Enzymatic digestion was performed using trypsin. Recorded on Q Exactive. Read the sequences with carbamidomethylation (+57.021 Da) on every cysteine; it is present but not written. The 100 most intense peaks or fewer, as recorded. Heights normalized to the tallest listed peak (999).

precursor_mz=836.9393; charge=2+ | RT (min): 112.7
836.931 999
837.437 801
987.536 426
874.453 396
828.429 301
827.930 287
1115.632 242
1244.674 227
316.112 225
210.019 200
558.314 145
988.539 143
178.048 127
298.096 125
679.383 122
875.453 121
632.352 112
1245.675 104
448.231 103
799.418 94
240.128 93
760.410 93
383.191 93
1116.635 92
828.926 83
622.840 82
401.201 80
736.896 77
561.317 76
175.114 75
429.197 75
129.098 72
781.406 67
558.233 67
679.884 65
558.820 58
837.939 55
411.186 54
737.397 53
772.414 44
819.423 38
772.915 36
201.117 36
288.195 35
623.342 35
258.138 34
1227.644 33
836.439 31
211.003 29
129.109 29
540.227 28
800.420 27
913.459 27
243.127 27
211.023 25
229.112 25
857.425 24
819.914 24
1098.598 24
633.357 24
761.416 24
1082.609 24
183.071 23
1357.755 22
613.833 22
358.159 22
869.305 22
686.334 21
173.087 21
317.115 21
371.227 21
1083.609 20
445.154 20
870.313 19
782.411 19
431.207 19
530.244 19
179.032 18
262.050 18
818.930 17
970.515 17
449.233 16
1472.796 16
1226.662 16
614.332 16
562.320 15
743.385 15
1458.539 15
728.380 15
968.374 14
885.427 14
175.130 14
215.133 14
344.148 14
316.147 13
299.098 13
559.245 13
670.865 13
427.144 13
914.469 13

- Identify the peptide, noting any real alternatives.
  {"EADIEKLNQALCLR": "secure, 99%"}

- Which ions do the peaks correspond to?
  316.11 (b3) | 317.12 (b3 iso1) | 358.16 (internal-DIE) | 371.23 (internal-IEK) | 401.20 (a4) | 411.19 (b4-H2O) | 429.20 (b4) | 431.21 (y3-NH3) | 448.23 (y3) | 449.23 (y3 iso1) | 530.24 (a5) | 540.23 (b5-H2O) | 558.23 (b5) | 558.31 (y9 2+) | 558.82 (y9 2+ iso1) | 561.32 (y4) | 562.32 (y4 iso1) | 613.83 (y10-H2O 2+) | 614.33 (y10-H2O 2+ iso1) | 622.84 (y10 2+) | 623.34 (y10 2+ iso1) | 632.35 (y5) | 633.36 (y5 iso1) | 670.87 (y11-NH3 2+) | 679.38 (y11 2+) | 679.88 (y11 2+ iso1) | 686.33 (b6) | 728.38 (y12-NH3 2+) | 736.90 (y12 2+) | 737.40 (y12 2+ iso1) | 743.39 (y6-NH3) | 760.41 (y6) | 761.42 (y6 iso1) | 772.41 (y13 2+) | 772.92 (y13 2+ iso1) | 781.41 (b7-H2O) | 782.41 (b7-H2O iso1) | 799.42 (b7) | 800.42 (b7 iso1) | 827.93 (parent-H2O 2+) | 828.43 (parent-H2O 2+ iso1) | 828.93 (parent-H2O 2+ iso2) | 836.93 (parent 2+) | 837.44 (parent 2+ iso1) | 837.94 (parent 2+ iso2) | 857.43 (y7-NH3) | 874.45 (y7) | 875.45 (y7 iso1) | 913.46 (b8) | 914.47 (b8 iso1) | 970.52 (y8-NH3) | 987.54 (y8) | 988.54 (y8 iso1) | 1098.60 (y9-NH3) | 1115.63 (y9) | 1116.64 (y9 iso1) | 1226.66 (y10-H2O) | 1227.64 (y10-NH3) | 1244.67 (y10) | 1245.68 (y10 iso1) | 1357.76 (y11) | 1472.80 (y12)

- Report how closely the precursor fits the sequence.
  The theoretical m/z is 836.9380, which gives an error of +1.6 ppm.

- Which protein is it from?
  Sperm-associated antigen 5 (SPAG5, Q96R06, Homo sapiens), residues 1024 to 1037.

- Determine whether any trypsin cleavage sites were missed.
  1, after K6.

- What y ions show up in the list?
  y3, y4, y5, y6, y7, y8, y9, y10, y11, y12 and y13.